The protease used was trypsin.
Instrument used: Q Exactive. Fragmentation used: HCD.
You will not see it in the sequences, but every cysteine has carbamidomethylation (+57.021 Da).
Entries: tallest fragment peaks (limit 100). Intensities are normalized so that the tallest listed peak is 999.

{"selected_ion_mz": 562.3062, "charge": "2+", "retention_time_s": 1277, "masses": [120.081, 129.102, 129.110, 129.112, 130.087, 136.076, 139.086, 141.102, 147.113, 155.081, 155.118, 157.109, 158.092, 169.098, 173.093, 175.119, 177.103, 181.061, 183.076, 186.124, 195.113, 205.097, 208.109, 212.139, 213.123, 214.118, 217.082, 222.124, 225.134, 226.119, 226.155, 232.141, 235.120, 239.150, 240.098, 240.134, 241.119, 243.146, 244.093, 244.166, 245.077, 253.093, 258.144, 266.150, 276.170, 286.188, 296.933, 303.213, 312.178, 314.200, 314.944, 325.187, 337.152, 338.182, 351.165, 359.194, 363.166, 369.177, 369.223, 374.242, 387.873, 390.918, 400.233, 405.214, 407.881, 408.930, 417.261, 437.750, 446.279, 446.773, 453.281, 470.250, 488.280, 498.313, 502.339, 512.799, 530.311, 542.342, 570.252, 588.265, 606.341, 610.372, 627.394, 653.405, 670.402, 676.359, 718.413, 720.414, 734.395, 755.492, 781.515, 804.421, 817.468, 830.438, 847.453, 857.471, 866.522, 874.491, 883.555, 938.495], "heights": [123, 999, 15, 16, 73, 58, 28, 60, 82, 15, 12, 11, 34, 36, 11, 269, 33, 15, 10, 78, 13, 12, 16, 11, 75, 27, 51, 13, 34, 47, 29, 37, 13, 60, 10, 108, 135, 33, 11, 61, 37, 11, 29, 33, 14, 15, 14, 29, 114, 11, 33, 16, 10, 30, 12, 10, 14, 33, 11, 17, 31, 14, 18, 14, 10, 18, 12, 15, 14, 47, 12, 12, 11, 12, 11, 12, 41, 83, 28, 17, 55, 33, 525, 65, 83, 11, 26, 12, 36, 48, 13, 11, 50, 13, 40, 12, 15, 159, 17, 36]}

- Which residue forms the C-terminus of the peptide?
  It is arginine (R).

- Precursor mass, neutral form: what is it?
  1122.598 Da = 2 × (m/z − 1.00728).

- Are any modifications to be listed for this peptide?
  Yes, it has oxidation on M8.

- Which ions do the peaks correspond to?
  y1 +R = 175.12 | y2 +K = 303.21 | y5 +GVM[Oxidation] = 606.34 | y6 +Q = 734.40 | y8 +GF = 938.50 | b2 +GK = 186.12 | b3 +G = 243.15 | y1-H2O = 157.11 | y1-NH3 = 158.09 | y2-NH3 = 286.19 | y5-CH4SO = 542.34 | y6-CH4SO = 670.40 | y6-NH3++ = 359.19 | y7-CH4SO = 817.47 | y8-CH4SO = 874.49 | b2-NH3 = 169.10 | b3-H2O = 225.13 | b3-NH3 = 226.12 | immonium F = 120.08 | immonium R = 129.11

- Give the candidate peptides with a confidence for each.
  GKGFQGVM[Oxidation]KR 0.99

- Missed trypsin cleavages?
  Yes: after K2 and K9 (2 in all).

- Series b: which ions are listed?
  b2 and b3.

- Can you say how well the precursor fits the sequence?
  m/z (calc) = 562.3057; error = +0.9 ppm.

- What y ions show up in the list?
  y1, y2, y5, y6 and y8.